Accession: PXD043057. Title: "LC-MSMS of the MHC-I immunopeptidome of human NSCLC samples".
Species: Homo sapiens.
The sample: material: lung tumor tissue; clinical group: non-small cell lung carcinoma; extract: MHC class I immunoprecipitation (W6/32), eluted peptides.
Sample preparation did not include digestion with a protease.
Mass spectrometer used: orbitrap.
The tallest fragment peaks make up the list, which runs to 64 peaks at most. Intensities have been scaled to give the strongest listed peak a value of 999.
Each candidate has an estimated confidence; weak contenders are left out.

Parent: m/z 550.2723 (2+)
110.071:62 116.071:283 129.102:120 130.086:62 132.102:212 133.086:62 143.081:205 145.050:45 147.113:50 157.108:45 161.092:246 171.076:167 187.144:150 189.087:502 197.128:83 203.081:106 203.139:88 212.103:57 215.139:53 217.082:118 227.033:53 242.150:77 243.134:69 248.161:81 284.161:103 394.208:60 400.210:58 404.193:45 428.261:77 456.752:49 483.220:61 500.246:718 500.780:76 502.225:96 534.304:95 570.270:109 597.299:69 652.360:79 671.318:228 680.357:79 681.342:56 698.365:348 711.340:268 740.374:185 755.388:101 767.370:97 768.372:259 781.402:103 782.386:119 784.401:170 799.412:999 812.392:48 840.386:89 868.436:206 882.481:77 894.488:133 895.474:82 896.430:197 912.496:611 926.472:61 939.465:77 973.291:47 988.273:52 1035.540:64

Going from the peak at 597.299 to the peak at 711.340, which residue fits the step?
Subtraction gives 114.041, which matches the residue mass of asparagine (N) (114.043).

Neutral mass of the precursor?
The neutral mass is 1098.530 Da, from (m/z − 1.00728) × 2.

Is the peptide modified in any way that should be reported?
No, there is none to report.

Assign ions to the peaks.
{"132.102": "y1", "500.246": "b4", "597.299": "b5", "711.340": "b6", "840.386": "b7", "242.150": "y2-H2O", "243.134": "y2-NH3", "483.220": "b4-NH3", "812.392": "a7"}

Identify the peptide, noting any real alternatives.
REVDPNEQL
Estimated probability: 0.99

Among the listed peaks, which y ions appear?
y1.